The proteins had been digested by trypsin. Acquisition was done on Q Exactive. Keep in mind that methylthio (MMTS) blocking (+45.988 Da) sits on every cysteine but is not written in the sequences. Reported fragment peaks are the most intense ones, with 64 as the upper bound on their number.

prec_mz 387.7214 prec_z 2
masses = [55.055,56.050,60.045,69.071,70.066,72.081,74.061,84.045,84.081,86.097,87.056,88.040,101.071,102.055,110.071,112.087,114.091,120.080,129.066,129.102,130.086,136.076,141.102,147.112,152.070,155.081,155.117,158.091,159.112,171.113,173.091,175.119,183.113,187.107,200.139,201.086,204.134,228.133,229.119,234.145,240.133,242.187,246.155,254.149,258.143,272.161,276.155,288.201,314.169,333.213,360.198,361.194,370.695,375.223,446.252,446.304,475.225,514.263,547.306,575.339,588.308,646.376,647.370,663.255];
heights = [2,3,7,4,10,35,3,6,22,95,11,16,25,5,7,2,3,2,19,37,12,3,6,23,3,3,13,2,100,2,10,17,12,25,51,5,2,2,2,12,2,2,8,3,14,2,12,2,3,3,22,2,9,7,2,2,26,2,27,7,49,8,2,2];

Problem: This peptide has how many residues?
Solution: It contains 8 residues.

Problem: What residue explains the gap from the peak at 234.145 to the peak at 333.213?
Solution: The spacing of 99.068 matches valine (V), whose residue mass is 99.068.

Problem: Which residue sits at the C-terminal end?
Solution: Lysine, K.

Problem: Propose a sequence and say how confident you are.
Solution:
1. GAAEIVSK - 0.90

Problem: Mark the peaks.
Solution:
* 60.05 = imm S
* 72.08 = imm V
* 84.05 = imm E-H2O
* 84.08 = imm K-NH3
* 86.10 = imm L/I
* 101.07 = a2
* 102.06 = imm E
* 129.07 = b2
* 129.10 = y1-H2O
* 130.09 = y1-NH3
* 147.11 = y1
* 234.15 = y2
* 314.17 = int(AEI)
* 333.21 = y3
* 575.34 = y5
* 646.38 = y6

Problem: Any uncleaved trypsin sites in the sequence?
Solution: None present.

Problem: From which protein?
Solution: Calcium-transporting ATPase 2 (PMC1, P38929), residues 644 to 651.